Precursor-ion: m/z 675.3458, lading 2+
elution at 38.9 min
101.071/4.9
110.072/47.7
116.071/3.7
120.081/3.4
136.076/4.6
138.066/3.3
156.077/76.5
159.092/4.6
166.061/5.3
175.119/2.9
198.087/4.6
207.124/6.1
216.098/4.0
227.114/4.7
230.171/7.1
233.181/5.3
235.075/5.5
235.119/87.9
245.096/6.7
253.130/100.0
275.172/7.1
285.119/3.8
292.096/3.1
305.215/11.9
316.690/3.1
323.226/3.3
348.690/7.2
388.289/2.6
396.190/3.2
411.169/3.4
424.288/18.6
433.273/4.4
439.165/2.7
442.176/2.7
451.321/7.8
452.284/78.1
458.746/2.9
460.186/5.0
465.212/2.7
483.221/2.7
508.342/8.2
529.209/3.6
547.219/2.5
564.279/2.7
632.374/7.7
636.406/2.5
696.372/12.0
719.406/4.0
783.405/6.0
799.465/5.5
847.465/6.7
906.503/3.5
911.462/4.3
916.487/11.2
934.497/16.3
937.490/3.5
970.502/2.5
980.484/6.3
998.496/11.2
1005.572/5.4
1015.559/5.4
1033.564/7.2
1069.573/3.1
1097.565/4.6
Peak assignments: {"156.077": "y1 +H", "253.130": "y2 +P", "452.284": "b1 +[TMTpro]-F", "696.372": "b3 +PM[Oxidation]", "783.405": "b4 +S", "911.462": "b5 +Q", "998.496": "b6 +S", "1097.565": "b7 +V", "138.066": "y1-H2O", "235.119": "y2-H2O", "632.374": "b3-CH4SO", "719.406": "b4-CH4SO", "847.465": "b5-CH4SO", "934.497": "b6-CH4SO", "980.484": "b6-H2O", "1033.564": "b7-CH4SO", "424.288": "a1", "970.502": "a6", "1069.573": "a7", "198.087": "int(SQ-H2O)", "216.098": "int(SQ)", "235.075": "int(M[Oxidation]S)", "245.096": "int(PM[Oxidation])", "460.186": "int(PM[Oxidation]SQ)", "547.219": "int(PM[Oxidation]SQS)", "101.071": "Imm-Q", "110.072": "Imm-H", "120.081": "Imm-F", "305.215": "whole tag"}
Best match: [TMTpro]-FPM[Oxidation]SQSVPH (99%)
Modified residues: a TMTpro tag on the N-terminus and oxidation on M3
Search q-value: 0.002
Source protein: Exocyst complex component 6 (EXOC6, Q8TAG9)
Residues: 479-487
Neutral mass: 1348.677 Da

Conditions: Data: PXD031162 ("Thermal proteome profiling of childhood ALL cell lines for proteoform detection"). Biological source: Homo sapiens. Experimental condition: material: cells; health: childhood B cell precursor acute lymphoblastic leukemia; extract: soluble protein after heat treatment; fraction: 55. Cleaved with trypsin. Fragmentation was carried out by HCD, with Q Exactive HF as the instrument.